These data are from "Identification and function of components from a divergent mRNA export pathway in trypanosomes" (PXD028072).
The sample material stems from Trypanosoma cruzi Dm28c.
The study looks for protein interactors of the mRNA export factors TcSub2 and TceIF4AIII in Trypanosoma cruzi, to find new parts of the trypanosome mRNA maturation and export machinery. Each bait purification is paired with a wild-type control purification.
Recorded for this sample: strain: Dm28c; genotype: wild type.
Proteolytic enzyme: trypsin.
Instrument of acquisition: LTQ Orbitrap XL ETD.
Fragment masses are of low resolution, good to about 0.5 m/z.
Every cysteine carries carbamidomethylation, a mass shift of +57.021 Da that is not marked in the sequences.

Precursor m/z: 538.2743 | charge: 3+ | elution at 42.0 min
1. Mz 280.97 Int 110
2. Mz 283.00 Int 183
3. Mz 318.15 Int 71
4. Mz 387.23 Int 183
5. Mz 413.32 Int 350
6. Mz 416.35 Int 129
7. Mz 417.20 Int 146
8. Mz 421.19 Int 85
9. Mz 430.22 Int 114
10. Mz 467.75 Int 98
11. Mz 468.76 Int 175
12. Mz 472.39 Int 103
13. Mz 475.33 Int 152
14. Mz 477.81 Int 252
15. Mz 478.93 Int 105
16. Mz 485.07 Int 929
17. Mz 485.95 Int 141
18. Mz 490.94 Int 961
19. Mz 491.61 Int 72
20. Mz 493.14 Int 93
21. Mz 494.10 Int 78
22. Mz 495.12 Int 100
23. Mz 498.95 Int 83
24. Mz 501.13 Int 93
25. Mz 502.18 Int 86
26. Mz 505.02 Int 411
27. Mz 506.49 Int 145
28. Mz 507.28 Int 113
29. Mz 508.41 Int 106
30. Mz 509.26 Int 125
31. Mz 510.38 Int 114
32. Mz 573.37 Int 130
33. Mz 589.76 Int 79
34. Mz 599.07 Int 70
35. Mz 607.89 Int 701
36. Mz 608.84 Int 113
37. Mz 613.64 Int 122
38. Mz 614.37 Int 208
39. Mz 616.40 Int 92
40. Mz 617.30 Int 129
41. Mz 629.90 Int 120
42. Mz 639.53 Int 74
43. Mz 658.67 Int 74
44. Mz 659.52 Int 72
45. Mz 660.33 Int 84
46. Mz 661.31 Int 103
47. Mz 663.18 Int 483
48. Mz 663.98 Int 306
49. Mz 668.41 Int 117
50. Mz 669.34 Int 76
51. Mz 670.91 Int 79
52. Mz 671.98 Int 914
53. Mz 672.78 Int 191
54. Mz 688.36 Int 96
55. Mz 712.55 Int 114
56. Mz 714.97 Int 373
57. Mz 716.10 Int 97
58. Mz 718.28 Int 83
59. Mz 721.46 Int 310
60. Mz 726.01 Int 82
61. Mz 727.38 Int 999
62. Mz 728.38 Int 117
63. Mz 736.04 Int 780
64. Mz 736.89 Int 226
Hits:
1) AAQQFLEHDGEVLR | 99%
Mods: none; Chemical formula: C70H109N21O23; Monoisotopic mass: 1611.8005 Da; Protein: EF-hand domain-containing family member C2 (TCDM_07645, V5DA42); Protein positions: 248-261
Assignments: 387.23 (y3), 413.32 (y7++), 477.81 (y8++), 490.94 (y12+++), 573.37 (y5), 607.89 (y10++), 663.18 (b12++), 671.98 (y11++), 688.36 (y6), 736.04 (y12++)